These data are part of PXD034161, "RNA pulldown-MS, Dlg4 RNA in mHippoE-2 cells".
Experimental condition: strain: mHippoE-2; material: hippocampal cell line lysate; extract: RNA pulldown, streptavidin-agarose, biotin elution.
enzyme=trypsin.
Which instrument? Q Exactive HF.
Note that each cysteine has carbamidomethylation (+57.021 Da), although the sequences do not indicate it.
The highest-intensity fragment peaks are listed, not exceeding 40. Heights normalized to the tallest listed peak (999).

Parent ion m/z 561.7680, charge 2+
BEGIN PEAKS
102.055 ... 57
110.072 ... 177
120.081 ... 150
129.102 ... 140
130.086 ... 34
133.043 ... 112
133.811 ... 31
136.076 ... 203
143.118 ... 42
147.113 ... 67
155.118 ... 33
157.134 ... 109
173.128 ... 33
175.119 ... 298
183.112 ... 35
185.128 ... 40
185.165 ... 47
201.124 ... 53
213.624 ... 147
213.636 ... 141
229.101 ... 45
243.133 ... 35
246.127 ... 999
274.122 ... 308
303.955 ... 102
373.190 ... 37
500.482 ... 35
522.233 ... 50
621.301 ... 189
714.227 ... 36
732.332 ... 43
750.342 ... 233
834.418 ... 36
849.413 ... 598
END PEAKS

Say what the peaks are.
246.13 = a2; 849.41 = y7; 274.12 = b2; 175.12 = y1; 750.34 = y6; 621.30 = y5; 133.04 = a1; 102.06 = imm. E; 201.12 = internal VT; 522.23 = y4; 732.33 = y6-H2O; 373.19 = b3; 183.11 = internal VT-H2O; 173.13 = internal VT-CO

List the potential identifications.
CIVEVTMDR [firm, 99%]